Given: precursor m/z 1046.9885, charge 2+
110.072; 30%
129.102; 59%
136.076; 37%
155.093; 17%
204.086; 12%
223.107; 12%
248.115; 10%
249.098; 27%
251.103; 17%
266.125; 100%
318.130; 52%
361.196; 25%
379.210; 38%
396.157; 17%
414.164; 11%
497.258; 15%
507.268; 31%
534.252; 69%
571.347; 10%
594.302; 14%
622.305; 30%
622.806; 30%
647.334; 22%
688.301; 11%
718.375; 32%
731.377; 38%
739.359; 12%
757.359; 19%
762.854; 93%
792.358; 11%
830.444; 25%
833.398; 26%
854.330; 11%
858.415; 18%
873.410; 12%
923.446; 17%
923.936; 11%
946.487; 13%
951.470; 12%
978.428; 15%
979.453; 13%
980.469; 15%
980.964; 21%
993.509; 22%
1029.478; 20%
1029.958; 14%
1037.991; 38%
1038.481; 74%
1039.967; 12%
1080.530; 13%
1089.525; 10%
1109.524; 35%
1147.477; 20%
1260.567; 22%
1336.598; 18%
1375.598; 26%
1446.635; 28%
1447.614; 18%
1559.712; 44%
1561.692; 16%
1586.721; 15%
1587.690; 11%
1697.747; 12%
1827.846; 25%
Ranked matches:
- HQIQSYTC[+57.0215]EIDALKGTND (prob. 0.99)
PTMs: carbamidomethylation on C8
Elemental formula: C87H137N25O33S
Calculated monoisotopic mass: 2091.9531 Da
Mass error: +4.4 ppm
Bond coverage: 13 of 17
Taxon: Homo sapiens
Measured neutral mass: 2091.962 Da
Fragment annotation:
110.072; 30% imm(H)
129.102; 59% none
136.076; 37% imm(Y)
155.093; 17% none
204.086; 12% none
223.107; 12% int(SY-CO)
248.115; 10% b2-H2O
249.098; 27% b2-NH3
251.103; 17% int(SY)
266.125; 100% b2
318.130; 52% none
361.196; 25% b3-H2O
379.210; 38% b3
396.157; 17% none
414.164; 11% none
497.258; 15% none
507.268; 31% b4
534.252; 69% y5
571.347; 10% none
594.302; 14% b5
622.305; 30% none
622.806; 30% none
647.334; 22% y6
688.301; 11% b11^2+
718.375; 32% y7
731.377; 38% none
739.359; 12% b6-H2O
757.359; 19% b6
762.854; 93% none
792.358; 11% none
830.444; 25% none
833.398; 26% y8
854.330; 11% none
858.415; 18% b7
873.410; 12% none
923.446; 17% b16^2+
923.936; 11% none
946.487; 13% y9
951.470; 12% none
978.428; 15% none
979.453; 13% none
980.469; 15% b17^2+
980.964; 21% b17^2+ isotope
993.509; 22% none
1029.478; 20% none
1029.958; 14% none
1037.991; 38% precursor-H2O^2+
1038.481; 74% precursor-NH3^2+
1039.967; 12% none
1080.530; 13% none
1089.525; 10% none
1109.524; 35% none
1147.477; 20% b9
1260.567; 22% b10
1336.598; 18% y12
1375.598; 26% b11
1446.635; 28% b12
1447.614; 18% none
1559.712; 44% b13
1561.692; 16% none
1586.721; 15% y14
1587.690; 11% none
1697.747; 12% y15-NH3
1827.846; 25% y16

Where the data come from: Species of origin: Homo sapiens. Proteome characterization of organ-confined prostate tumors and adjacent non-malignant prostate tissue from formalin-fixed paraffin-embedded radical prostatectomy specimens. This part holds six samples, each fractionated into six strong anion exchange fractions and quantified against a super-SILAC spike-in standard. Conditions of this sample: material: prostate tissue, FFPE radical prostatectomy; extract: whole cell protein extract, FASP digest; method: super-SILAC spike-in, SAX fractionation, Q Exactive. Fragmentation by HCD.